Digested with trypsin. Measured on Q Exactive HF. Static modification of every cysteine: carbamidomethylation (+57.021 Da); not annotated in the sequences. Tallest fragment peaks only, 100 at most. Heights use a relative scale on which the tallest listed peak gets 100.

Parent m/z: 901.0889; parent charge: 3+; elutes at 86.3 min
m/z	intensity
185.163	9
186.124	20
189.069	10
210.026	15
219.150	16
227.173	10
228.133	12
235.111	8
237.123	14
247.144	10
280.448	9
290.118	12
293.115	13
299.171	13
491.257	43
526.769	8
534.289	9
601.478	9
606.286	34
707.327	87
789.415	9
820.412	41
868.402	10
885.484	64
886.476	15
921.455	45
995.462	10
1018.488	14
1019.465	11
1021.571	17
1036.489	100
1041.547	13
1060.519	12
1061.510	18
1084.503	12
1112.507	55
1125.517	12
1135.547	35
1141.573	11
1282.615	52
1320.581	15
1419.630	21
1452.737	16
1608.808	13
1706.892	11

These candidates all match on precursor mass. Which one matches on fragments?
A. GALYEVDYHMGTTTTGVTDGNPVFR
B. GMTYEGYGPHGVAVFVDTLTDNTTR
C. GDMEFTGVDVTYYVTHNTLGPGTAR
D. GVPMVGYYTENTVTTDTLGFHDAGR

B: GMTYEGYGPHGVAVFVDTLTDNTTR.

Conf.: 0.99
Fragment ions:
b2: 189.069
internal VF-28: 219.150
internal GVA: 228.133
y4-18^2: 237.123
internal VF: 247.144
b3: 290.118
y4: 491.257
y5: 606.286
y6: 707.327
y7: 820.412
y8: 921.455
y9-18: 1018.488
y9-17: 1019.465
y9: 1036.489
y20^2: 1060.519
y10: 1135.547
y11: 1282.615
b13: 1320.581
b14: 1419.630
y13: 1452.737
y15: 1608.808